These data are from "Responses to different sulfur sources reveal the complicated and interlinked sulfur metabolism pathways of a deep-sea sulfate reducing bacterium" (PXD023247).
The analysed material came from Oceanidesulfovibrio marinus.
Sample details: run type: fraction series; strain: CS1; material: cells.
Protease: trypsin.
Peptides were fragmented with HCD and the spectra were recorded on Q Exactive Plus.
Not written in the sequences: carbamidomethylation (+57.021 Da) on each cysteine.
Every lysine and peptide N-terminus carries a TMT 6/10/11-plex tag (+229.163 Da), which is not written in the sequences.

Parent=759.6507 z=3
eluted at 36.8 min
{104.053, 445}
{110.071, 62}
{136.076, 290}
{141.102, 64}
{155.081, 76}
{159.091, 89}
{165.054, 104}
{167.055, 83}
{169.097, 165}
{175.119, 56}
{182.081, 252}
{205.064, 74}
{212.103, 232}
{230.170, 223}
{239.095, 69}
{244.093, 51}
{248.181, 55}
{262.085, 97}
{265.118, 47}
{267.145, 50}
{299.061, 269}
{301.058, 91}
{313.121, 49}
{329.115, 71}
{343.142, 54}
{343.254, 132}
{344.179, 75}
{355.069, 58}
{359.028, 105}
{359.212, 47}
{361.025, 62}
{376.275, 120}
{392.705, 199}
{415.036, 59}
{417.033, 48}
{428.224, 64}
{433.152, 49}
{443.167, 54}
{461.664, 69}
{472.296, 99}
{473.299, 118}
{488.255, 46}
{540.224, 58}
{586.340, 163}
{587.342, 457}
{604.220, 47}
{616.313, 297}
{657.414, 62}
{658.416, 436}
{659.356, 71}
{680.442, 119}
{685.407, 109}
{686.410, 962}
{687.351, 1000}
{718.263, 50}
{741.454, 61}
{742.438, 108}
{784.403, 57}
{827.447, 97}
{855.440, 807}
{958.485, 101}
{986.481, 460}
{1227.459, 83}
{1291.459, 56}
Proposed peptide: EEGAAPAMPGGM[+15.9949]GGMGGMGGM[+15.9949]Y (unlikely, 20%); EEGAAPAMPGGMGGMGGM[+15.9949]GGM[+15.9949]Y (unlikely, 15%); EEGAAPAMPGGMGGM[+15.9949]GGMGGM[+15.9949]Y (unlikely, 15%); EEGAAPAMPGGM[+15.9949]GGMGGM[+15.9949]GGMY (unlikely, 15%)
The site of the modification is ambiguous.
Measured neutral mass: 2275.930 Da
Peak labels (best match):
- 104.05: immonium M
- 136.08: immonium Y
- 182.08: y1
- 212.10: internal-PGG
- 230.17: tag ion
- 262.09: internal-GGM[+15.9949]
- 265.12: y2-CH4SO
- 329.12: y2
- 343.14: internal-MPGG
- 359.21: b1
- 488.26: b2
- 616.31: b4
- 659.36: a5
- 687.35: b5
- 784.40: b6
- 827.45: a7
- 855.44: b7
- 958.49: a8
- 986.48: b8
- 1227.46: y14-CH4SO
- 1291.46: y14